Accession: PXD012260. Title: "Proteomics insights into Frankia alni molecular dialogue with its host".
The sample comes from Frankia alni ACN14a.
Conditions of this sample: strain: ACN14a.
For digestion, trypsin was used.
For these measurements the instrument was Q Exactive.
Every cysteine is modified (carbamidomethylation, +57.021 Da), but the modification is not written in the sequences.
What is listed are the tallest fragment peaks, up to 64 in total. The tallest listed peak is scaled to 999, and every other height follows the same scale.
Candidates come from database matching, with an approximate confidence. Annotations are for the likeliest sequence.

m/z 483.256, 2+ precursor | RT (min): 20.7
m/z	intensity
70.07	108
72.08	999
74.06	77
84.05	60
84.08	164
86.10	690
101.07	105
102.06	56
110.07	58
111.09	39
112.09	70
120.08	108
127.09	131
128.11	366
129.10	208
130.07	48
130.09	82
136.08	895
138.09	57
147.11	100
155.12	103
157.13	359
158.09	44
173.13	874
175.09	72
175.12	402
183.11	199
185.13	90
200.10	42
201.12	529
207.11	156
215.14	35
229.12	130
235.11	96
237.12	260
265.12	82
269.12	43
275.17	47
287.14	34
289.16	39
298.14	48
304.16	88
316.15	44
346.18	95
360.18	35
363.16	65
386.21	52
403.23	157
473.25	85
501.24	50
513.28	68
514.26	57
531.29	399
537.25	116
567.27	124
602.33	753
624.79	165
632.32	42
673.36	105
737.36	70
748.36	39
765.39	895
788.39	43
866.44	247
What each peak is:
mz,ion
72.08,imm V
74.06,imm T
84.05,imm E-H2O
101.07,imm Q
102.06,imm E
112.09,imm R-NH3
136.08,imm Y
158.09,y1-NH3
173.13,a2
175.12,y1
183.11,b2-H2O
200.10,internal-AQ
201.12,b2
207.11,internal-YA-CO
229.12,internal-VE
235.11,internal-YA
237.12,internal-TY-CO
265.12,internal-TY
287.14,y2-NH3
304.16,y2
346.18,b3-H2O
363.16,internal-YAQ
403.23,y3
513.28,y4-H2O
514.26,y4-NH3
531.29,y4
602.33,y5
748.36,y6-NH3
765.39,y6
866.44,y7
Proposed peptides:
- VTYAQVER, secure
PTMs: none; Elemental formula: C42H68N12O14; Theoretical neutral mass: 964.4978 Da; Explained intensity: 67%; Organism: Frankia alni; Measured neutral mass: 964.497 Da; Order taken from the database: none